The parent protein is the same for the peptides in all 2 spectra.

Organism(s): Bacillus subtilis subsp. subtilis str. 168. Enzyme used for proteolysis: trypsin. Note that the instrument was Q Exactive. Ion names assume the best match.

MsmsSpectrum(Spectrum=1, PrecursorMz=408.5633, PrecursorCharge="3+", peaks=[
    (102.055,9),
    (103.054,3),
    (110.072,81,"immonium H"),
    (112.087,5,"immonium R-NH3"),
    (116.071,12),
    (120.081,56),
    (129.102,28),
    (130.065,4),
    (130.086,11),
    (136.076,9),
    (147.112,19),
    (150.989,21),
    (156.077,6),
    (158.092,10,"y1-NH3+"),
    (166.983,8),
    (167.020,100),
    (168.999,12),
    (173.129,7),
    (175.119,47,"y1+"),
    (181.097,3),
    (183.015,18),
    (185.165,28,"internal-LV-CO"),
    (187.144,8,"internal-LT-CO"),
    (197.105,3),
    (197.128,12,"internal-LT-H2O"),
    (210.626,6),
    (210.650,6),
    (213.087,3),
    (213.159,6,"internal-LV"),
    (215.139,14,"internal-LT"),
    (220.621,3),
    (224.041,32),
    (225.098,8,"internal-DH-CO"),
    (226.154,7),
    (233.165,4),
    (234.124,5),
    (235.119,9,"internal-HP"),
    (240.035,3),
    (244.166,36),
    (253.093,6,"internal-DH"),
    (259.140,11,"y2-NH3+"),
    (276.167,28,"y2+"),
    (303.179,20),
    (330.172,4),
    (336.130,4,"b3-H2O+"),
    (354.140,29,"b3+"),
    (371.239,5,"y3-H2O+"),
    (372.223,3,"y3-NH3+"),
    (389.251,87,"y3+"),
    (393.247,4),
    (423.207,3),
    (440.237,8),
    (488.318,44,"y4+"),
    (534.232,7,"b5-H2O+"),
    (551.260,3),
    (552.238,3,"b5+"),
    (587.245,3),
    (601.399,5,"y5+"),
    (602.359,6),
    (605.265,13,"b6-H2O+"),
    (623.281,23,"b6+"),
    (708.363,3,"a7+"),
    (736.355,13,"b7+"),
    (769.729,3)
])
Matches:
* TDHPTALVLTR | very high, 99%

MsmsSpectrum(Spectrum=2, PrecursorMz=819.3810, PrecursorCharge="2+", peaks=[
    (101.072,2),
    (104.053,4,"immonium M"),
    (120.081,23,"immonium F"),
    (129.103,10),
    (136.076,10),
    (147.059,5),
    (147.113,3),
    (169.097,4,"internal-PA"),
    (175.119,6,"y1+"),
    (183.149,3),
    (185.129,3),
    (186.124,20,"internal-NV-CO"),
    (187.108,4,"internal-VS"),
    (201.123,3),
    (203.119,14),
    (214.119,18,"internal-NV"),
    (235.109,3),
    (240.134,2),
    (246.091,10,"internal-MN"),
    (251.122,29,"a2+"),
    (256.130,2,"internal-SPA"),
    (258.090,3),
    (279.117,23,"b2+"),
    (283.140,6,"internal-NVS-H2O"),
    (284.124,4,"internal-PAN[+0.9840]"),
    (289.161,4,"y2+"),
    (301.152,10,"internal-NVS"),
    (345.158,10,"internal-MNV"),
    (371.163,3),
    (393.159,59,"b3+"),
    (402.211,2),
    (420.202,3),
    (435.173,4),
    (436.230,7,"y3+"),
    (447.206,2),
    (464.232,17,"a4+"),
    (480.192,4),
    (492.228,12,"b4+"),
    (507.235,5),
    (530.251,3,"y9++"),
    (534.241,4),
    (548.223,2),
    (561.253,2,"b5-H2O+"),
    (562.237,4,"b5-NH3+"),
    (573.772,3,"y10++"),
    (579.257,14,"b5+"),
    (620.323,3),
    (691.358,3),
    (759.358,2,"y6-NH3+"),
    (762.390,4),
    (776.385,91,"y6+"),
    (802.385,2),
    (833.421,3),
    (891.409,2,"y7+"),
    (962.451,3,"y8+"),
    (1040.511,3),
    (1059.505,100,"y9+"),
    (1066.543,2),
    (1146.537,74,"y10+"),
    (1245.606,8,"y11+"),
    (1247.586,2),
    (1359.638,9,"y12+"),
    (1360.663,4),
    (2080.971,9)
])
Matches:
* FMNVSPAN[+0.9840]PGWFNR | very high, 99%

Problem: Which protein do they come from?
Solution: Transketolase (tkt, P45694).

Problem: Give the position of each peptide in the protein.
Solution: FMNVSPANPGWFNR (45-58), TDHPTALVLTR (510-520).

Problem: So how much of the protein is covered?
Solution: They cover 25 of 667 residues (4%).